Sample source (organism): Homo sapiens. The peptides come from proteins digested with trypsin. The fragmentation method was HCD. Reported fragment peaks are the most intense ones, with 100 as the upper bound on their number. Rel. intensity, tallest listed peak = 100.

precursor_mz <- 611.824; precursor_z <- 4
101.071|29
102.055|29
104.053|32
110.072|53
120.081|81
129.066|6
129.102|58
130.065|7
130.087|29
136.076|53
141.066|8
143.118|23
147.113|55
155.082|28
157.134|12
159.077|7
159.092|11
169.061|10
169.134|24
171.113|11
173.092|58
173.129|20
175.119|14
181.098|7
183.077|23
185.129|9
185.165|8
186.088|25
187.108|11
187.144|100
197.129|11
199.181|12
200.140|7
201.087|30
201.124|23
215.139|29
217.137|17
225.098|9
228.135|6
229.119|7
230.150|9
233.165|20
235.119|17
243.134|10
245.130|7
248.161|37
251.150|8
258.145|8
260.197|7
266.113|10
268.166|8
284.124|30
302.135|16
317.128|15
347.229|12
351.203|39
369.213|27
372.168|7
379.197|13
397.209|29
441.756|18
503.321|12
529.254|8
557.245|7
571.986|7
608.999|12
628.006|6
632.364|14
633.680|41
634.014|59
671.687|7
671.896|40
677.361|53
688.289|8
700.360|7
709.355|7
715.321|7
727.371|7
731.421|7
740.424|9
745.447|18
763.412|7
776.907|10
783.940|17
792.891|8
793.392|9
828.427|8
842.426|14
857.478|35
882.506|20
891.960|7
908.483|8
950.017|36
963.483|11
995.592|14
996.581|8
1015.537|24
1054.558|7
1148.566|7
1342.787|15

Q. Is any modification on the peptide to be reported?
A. No modifications to list.

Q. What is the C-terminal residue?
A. K = lysine.

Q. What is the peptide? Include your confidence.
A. EATIMGQFSHPHILHLEGVVTK
Confidence in the match: 99%

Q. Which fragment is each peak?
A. 147.113 -> y1+; 248.161 -> y2+; 347.229 -> y3+; 503.321 -> y5+; 632.364 -> y6+; 745.447 -> y7+; 882.506 -> y8+; 441.756 -> y8++; 995.592 -> y9+; 1342.787 -> y12+; 671.896 -> y12++; 740.424 -> y13++; 783.940 -> y14++; 857.478 -> y15++; 571.986 -> y15+++; 950.017 -> y17++; 633.680 -> y17+++; 1015.537 -> y18++; 677.361 -> y18+++; 201.087 -> b2+; 302.135 -> b3+; 129.102 -> y1-H2O+; 130.087 -> y1-NH3+; 230.150 -> y2-H2O+; 215.139 -> y4-NH3++; 731.421 -> y13-H2O++; 183.077 -> b2-H2O+; 284.124 -> b3-H2O+; 397.209 -> b4-H2O+; 102.055 -> a1+; 173.092 -> a2+; 173.129 -> int VT-CO; 186.088 -> int GQ; 201.124 -> int VT; 217.137 -> int IM-CO; 225.098 -> int SH; 235.119 -> int HP; 243.134 -> int LE; 245.130 -> int IM; 251.150 -> int HI; 317.128 -> int MGQ; 372.168 -> int FSH; 101.071 -> immonium Q; 104.053 -> immonium M; 110.072 -> immonium H; 120.081 -> immonium F; 634.014 -> y17+++ isotope